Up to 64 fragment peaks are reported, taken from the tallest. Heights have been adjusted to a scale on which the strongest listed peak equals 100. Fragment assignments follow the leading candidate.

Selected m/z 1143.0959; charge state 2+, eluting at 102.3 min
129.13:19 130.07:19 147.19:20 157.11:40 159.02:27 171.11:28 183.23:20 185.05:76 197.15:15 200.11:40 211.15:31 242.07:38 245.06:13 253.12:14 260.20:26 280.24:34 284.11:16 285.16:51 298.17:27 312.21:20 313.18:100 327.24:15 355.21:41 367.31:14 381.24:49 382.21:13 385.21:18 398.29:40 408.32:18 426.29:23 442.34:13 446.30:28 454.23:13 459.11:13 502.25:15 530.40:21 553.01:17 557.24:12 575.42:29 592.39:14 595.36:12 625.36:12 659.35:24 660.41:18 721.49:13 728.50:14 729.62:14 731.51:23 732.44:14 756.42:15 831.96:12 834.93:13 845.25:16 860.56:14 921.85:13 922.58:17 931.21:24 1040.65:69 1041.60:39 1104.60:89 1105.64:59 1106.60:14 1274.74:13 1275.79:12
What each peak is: [(147.19, "y1 +K"), (260.20, "y2 +L"), (446.30, "y3 +W"), (575.42, "y4 +E"), (731.51, "y6 +GV"), (860.56, "y7 +E"), (1104.60, "y9 +PM(+15.99)"), (1274.74, "y11 +GL"), (185.05, "b2 +AL"), (298.17, "b3 +I"), (355.21, "b4 +G"), (426.29, "b5 +A"), (129.13, "y1-H2O"), (280.24, "b3-H2O"), (408.32, "b5-H2O"), (592.39, "b7-H2O"), (157.11, "a2"), (327.24, "a4"), (398.29, "a5"), (159.02, "Imm-W"), (732.44, "y6+i"), (1105.64, "y9+i"), (1275.79, "y11+i")]
Possible identities:
#1 ALIGAPSISNSGLPM(+15.99)EGVEWLK (confidence 99%)
Modified residues: oxidation on M15
Precursor error: -0.0 ppm
Backbone bonds with an ion: 12 of 21
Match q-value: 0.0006
Order not shown by the fragments: A1-L2, P6-S11, G12-L13, P14-M15, G17-V18

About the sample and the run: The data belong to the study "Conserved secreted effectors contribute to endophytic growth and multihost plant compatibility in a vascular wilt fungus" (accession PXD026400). Sample source (organism): Fusarium oxysporum f. sp. lycopersici 4287. Recorded for this sample: strain: 4287; extract: secreted proteins, 3 kDa cutoff concentrate, in-gel trypsin digest. Digested with trypsin. The instrument in this experiment was LTQ Orbitrap Elite. Expect fragment mass errors of up to 0.5 m/z.